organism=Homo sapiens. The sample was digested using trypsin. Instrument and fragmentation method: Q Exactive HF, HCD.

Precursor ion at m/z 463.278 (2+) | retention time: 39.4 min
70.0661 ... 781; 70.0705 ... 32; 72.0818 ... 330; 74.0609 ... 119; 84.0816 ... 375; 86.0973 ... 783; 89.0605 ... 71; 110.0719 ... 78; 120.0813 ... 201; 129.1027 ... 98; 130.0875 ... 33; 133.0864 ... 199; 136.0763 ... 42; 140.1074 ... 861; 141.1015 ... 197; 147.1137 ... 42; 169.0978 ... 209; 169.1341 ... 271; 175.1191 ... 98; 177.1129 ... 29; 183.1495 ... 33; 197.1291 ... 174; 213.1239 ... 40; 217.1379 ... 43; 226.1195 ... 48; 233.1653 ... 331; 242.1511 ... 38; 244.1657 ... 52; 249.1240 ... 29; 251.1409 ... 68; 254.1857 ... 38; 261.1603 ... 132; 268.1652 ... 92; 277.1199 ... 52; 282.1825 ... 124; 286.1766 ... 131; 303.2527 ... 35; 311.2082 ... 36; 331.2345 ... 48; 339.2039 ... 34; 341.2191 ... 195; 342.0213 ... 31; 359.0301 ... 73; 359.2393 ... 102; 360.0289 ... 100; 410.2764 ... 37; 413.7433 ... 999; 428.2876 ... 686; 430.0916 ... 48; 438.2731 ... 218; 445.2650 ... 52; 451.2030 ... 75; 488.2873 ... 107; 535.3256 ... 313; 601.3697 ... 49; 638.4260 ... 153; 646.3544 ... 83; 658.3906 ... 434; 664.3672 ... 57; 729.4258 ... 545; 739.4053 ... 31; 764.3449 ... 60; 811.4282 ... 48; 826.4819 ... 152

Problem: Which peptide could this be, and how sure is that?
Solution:
1. VPAGLEK[Propionyl]R - 90%

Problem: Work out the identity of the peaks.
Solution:
| m/z | ion |
|---|---|
| 70.0661 | imm(P) |
| 72.0818 | imm(V) |
| 86.0973 | imm(L/I) |
| 141.1015 | internal PA-CO |
| 169.0978 | internal PA |
| 169.1341 | a(2) |
| 175.1191 | y(1) |
| 197.1291 | b(2) |
| 226.1195 | internal PAG |
| 242.1511 | internal AGL |
| 268.1652 | b(3) |
| 339.2039 | internal PAGL |
| 359.2393 | y(2) |
| 410.2764 | a(5) |
| 413.7433 | y(7)++ |
| 438.2731 | b(5) |
| 488.2873 | y(3) |
| 601.3697 | y(4) |
| 658.3906 | y(5) |
| 729.4258 | y(6) |
| 826.4819 | y(7) |

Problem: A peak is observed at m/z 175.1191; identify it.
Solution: The ion y(1) accounts for m/z 175.1191: the last residue (R), charge 1+.

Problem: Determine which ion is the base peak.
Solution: The m/z 413.7433 peak is y(7)++, meaning the last 7 residues (PAGLEKR), charge 2+.

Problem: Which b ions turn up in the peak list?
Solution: b2, b3 and b5.

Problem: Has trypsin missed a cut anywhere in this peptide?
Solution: The peptide contains none.